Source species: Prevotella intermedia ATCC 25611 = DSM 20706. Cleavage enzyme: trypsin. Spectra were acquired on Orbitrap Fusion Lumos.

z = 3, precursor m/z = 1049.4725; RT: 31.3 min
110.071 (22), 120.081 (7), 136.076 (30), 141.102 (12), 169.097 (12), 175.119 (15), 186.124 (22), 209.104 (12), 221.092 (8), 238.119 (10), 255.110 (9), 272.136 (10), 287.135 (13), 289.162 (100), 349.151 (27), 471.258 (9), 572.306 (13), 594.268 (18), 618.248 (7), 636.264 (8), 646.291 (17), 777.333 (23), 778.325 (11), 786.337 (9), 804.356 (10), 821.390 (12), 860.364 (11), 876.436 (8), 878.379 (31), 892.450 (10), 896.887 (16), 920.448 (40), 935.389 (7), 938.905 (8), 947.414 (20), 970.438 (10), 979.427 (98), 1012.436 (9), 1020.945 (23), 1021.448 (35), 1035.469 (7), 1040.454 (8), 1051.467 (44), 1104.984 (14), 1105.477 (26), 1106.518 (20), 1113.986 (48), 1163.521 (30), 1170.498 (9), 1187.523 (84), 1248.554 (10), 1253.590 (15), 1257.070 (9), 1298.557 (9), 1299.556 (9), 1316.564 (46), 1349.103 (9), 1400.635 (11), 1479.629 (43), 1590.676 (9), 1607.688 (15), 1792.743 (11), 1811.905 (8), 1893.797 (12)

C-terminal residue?
Arginine (R)

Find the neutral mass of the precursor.
In daltons, 3145.396, from (m/z − 1.00728) × 3.

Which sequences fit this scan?
YGQTGEK[Carbamidomethyl]VWFTGQQYEHATTMNQDNR 90%

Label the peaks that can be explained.
110.071 is H immonium, 120.081 is F immonium, 136.076 is Y immonium, 175.119 is y1, 209.104 is int HA, 221.092 is b2, 272.136 is y2-NH3, 287.135 is int GQT, 289.162 is y2, 349.151 is b3, 471.258 is int GEK[Carbamidomethyl]V, 594.268 is y10^2, 618.248 is b6-H2O, 636.264 is b6, 646.291 is y5, 777.333 is y6, 860.364 is y7-H2O, 878.379 is y7, 892.450 is a8, 896.887 is y15^2, 920.448 is b8, 938.905 is y16-NH3^2, 947.414 is y16^2, 979.427 is y8, 1012.436 is y17-NH3^2, 1020.945 is y17^2, 1021.448 is y17^2 13C, 1040.454 is b17-NH3^2, 1104.984 is y18-H2O^2, 1105.477 is y18-NH3^2, 1106.518 is b9, 1113.986 is y18^2, 1163.521 is y19^2, 1170.498 is y10-NH3, 1187.523 is y10, 1253.590 is b10, 1298.557 is y11-H2O, 1299.556 is y11-H2O 13C, 1316.564 is y11, 1349.103 is y22^2, 1479.629 is y12, 1607.688 is y13

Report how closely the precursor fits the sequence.
m/z calculated: 1049.4722. Resulting error: +0.3 ppm.